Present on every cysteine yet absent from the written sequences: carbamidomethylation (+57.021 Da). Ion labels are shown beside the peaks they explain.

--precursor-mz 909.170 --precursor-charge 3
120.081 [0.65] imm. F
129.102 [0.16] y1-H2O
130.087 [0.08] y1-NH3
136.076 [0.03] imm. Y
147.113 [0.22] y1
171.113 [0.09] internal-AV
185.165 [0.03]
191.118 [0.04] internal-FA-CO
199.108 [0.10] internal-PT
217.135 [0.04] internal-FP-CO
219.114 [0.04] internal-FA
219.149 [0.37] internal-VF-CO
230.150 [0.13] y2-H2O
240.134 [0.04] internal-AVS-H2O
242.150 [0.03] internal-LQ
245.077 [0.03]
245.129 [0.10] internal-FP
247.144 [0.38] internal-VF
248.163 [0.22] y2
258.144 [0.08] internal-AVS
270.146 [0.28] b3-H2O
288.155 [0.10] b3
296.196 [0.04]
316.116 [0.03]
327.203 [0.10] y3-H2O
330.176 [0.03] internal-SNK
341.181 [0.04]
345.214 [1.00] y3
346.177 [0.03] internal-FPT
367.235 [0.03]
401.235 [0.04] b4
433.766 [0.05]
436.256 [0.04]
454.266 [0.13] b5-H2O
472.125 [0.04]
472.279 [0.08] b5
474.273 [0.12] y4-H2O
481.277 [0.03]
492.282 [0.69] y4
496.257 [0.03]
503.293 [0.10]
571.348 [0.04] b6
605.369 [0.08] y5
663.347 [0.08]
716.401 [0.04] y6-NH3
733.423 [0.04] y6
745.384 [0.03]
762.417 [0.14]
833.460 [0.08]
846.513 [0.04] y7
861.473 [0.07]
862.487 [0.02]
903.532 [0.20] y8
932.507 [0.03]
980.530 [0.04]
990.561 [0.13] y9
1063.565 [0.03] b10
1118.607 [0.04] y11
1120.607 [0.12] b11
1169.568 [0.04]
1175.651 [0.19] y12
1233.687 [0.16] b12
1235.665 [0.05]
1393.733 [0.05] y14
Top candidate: SSLLAVSNKYGLVFAGGASGLQIFPTK - 99%
Modified residues: none
Molecular formula: C126H201N31O36
Calculated monoisotopic mass: 2724.4851 Da
Share of listed intensity explained: 86%
Backbone bonds with an ion: 19 of 26
Protein: Nuclear pore complex protein Nup214 (NUP214, P35658)
Neutral mass: 2724.488 Da
Residues whose order the peaks leave open: S1-L3, S7-Y10, F14-A15, G17-A18

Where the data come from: The sample was obtained from Homo sapiens. The digestion used trypsin. Fragmentation was carried out by HCD.